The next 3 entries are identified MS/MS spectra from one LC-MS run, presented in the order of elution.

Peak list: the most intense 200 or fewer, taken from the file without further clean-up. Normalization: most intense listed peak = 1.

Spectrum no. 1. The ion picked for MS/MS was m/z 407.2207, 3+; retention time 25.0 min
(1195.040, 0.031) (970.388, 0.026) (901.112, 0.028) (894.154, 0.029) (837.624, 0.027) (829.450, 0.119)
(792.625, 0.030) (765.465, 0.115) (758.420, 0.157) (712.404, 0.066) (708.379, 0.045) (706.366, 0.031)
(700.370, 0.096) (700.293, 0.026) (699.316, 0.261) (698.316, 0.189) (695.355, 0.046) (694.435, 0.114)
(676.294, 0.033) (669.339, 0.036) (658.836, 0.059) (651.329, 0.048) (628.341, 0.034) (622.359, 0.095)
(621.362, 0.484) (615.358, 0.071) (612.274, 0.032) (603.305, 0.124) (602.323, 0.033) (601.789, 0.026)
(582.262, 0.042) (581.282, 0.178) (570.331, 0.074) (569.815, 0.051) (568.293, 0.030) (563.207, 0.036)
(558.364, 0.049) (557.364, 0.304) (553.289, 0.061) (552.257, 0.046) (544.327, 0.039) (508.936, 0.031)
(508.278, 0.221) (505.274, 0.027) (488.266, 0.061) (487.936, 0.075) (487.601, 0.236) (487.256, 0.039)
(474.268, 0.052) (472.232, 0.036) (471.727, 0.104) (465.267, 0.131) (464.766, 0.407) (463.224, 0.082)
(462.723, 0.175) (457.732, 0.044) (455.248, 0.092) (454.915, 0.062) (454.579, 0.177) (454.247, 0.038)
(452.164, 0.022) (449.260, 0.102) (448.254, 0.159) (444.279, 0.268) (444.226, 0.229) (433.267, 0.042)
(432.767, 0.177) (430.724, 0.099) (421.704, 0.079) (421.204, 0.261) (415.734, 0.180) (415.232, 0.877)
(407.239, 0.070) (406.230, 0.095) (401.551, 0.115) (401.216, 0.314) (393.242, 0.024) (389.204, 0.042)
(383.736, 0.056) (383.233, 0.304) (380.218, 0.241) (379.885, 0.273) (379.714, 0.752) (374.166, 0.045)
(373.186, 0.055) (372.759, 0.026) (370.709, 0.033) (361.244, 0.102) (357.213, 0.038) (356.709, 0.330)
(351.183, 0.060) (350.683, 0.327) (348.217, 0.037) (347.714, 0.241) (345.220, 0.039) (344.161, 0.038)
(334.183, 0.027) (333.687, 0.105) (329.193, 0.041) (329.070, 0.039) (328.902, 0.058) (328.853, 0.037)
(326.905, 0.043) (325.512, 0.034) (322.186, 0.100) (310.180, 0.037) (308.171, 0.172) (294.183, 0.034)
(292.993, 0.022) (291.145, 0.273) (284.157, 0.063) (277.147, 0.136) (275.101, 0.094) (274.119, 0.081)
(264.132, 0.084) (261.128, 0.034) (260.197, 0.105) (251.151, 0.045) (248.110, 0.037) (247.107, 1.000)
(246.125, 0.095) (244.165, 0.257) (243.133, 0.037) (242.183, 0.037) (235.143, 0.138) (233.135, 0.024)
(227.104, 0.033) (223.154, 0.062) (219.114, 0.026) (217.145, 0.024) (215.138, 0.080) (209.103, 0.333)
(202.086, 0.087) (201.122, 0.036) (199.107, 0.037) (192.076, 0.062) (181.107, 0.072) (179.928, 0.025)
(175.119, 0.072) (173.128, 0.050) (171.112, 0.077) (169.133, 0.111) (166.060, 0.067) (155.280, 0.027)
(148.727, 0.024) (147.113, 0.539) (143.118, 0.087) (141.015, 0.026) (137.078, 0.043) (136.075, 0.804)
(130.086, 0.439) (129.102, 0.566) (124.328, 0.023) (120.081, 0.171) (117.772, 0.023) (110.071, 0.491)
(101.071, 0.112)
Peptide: QYVAHIM[Oxidation]TLK
Assignment confidence: secure
Cleavages seen: 8 of 9; Precursor neutral mass: 1218.640 Da
Peak assignments: 147.11: y1+ | 260.20: y2+ | 361.24: y3+ | 508.28: y4+ | 621.36: y5+ | 758.42: y6+ | 379.71: y6++ | 829.45: y7+ | 415.23: y7++ | 464.77: y8++ | 310.18: y8+++ | 129.10: y1-H2O+ | 130.09: y1-NH3+ | 242.18: y2-H2O+ | 444.28: y4-CH4SO+ | 557.36: y5-CH4SO+ | 347.71: y6-CH4SO++ | 370.71: y6-H2O++ | 765.47: y7-CH4SO+ | 383.23: y7-CH4SO++ | 432.77: y8-CH4SO++ | 274.12: b2-H2O+ | 275.10: b2-NH3+ | 373.19: b3-H2O+ | 374.17: b3-NH3+ | 444.23: b4-H2O+ | 581.28: b5-H2O+ | 582.26: b5-NH3+ | 291.15: b5-H2O++ | 695.36: b6-NH3+ | 421.20: b7-H2O++ | 471.73: b8-H2O++ | 101.07: a1+ | 264.13: a2+ | 401.22: precursor-H2O+++ | 143.12: internal VA-CO | 171.11: internal VA | 181.11: internal AH-CO | 209.10: internal AH | 215.14: internal TL | 223.15: internal HI-CO | 251.15: internal HI | 261.13: internal IM[Oxidation] | 308.17: internal VAH | 322.19: internal AHI | 110.07: imm. H | 136.08: imm. Y | 137.08: imm. Y 13C | 348.22: y6-CH4SO++ 13C | 380.22: y6++ 13C | 383.74: y7-CH4SO++ 13C | 401.55: precursor-H2O+++ 13C | 415.73: y7++ 13C | 421.70: b7-H2O++ 13C | 433.27: y8-CH4SO++ 13C | 465.27: y8++ 13C | 472.23: b8-H2O++ 13C | 558.36: y5-CH4SO+ 13C

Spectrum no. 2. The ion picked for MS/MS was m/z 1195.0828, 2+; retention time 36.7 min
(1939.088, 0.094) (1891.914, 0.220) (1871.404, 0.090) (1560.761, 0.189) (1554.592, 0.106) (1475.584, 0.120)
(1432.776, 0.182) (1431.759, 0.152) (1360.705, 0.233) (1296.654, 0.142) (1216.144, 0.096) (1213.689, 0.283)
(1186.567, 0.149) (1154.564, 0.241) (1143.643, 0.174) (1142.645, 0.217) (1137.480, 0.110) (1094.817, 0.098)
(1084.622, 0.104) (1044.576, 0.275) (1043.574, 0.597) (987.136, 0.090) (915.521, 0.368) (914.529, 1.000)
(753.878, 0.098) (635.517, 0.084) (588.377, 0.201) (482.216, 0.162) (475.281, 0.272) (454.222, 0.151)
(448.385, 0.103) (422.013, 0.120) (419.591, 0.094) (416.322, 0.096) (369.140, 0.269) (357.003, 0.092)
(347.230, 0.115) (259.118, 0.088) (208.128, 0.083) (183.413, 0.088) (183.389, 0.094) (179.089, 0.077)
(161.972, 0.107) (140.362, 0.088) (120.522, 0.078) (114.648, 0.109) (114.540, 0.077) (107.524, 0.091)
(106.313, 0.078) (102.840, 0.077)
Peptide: QAEGLSEDGAAM[Oxidation]AVEPTQIQLSK
Assignment confidence: probable
Cleavages seen: 9 of 22; Precursor neutral mass: 2388.151 Da
Peak assignments: 347.23: y3+ | 475.28: y4+ | 588.38: y5+ | 914.53: y8+ | 1043.57: y9+ | 1142.65: y10+ | 1213.69: y11+ | 1360.71: y12+ | 1431.76: y13+ | 369.14: b4-NH3+ | 482.22: b5-NH3+ | 1186.57: precursor-NH3++ | 1044.58: y9+ 13C | 1143.64: y10+ 13C

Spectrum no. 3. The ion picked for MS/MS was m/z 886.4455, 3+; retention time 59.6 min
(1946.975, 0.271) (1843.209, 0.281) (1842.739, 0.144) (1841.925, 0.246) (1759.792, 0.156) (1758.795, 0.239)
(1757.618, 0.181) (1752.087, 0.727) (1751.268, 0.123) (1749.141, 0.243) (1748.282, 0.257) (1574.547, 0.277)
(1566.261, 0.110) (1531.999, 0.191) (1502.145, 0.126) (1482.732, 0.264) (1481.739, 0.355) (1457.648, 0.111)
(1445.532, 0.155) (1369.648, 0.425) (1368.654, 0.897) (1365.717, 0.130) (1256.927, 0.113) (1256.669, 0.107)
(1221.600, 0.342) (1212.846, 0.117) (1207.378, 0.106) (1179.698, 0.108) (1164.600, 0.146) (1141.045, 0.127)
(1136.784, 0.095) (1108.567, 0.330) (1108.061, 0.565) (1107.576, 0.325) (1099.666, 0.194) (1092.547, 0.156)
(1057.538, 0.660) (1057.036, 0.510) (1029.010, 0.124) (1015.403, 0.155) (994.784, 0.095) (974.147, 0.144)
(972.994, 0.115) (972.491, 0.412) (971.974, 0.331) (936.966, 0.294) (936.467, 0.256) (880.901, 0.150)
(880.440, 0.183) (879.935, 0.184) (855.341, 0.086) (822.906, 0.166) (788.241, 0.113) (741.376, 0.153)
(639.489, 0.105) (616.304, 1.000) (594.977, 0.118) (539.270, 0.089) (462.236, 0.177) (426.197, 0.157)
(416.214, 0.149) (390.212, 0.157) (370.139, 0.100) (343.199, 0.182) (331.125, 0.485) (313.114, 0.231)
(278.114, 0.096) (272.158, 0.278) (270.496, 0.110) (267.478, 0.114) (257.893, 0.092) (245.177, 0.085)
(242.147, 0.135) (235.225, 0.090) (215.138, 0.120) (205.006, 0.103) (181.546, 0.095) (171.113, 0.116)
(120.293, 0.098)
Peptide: GGN[Deamidated]TLTGLALNYIFENSFKPEAGSR
Assignment confidence: secure
Cleavages seen: 13 of 24; Precursor neutral mass: 2656.315 Da
Peak assignments: 390.21: y4+ | 616.30: y6+ | 1092.55: y10+ | 1221.60: y11+ | 1368.65: y12+ | 1481.74: y13+ | 741.38: y13++ | 822.91: y14++ | 879.94: y15++ | 936.47: y16++ | 971.97: y17++ | 1057.04: y19++ | 1107.58: y20++ | 331.13: b4+ | 313.11: b4-H2O+ | 426.20: b5-H2O+ | 343.20: internal TGLA | 462.24: internal ALNY | 880.44: y15++ 13C | 936.97: y16++ 13C | 1057.54: y19++ 13C | 1369.65: y12+ 13C | 1482.73: y13+ 13C

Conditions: The sample originates from Homo sapiens. Cleaved with trypsin. Which fragmentation method? HCD.